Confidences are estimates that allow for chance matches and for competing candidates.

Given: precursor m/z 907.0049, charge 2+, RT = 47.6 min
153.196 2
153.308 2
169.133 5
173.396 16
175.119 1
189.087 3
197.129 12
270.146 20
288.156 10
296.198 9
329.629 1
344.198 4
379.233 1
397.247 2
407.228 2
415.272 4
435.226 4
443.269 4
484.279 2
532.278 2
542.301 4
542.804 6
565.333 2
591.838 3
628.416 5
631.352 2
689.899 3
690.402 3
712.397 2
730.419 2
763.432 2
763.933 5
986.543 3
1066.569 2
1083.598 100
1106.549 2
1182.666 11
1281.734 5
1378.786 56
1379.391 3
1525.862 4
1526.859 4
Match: TSVFPVVPGWDLAGIVR
ID confidence: firm
Close rivals: none
Modified residues: none
Elemental formula: C86H133N21O22
Monoisotopic mass: 1811.9934 Da
Error: +1.0 ppm
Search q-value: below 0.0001
Protein: Zinc-type alcohol dehydrogenase-like protein (FEAC_15920, A0A0D8FTQ5)
Location: 56-72
Taxon: Ferrimicrobium acidiphilum
Neutral mass: 1811.995 Da
Interpreted peaks: 175.119 -> y1+ | 628.416 -> y6+ | 986.543 -> y9+ | 1083.598 -> y10+ | 542.301 -> y10++ | 1182.666 -> y11+ | 591.838 -> y11++ | 1281.734 -> y12+ | 1378.786 -> y13+ | 689.899 -> y13++ | 1525.862 -> y14+ | 763.432 -> y14++ | 189.087 -> b2+ | 288.156 -> b3+ | 435.226 -> b4+ | 532.278 -> b5+ | 631.352 -> b6+ | 730.419 -> b7+ | 1066.569 -> y10-NH3+ | 270.146 -> b3-H2O+ | 407.228 -> a4+ | 169.133 -> int(PV-CO) | 197.129 -> int(PV) | 296.198 -> int(PVV) | 344.198 -> int(VFP) | 443.269 -> int(VFPV) | 690.402 -> y13++ 13C | 1526.859 -> y14+ 13C

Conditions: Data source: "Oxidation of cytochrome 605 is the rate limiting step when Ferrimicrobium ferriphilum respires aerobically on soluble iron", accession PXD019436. Source organism: Ferrimicrobium acidiphilum DSM 19497. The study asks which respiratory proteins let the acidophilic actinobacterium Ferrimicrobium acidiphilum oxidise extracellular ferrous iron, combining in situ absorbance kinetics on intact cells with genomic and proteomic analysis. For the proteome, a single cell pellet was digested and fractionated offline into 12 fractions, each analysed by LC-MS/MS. Conditions of this sample: run type: fraction series; strain: DSM 19497; material: cells; fraction: basic reverse phase fraction 05. Protease: trypsin. Mass spectrometer: Orbitrap Fusion. Fragmentation method: HCD.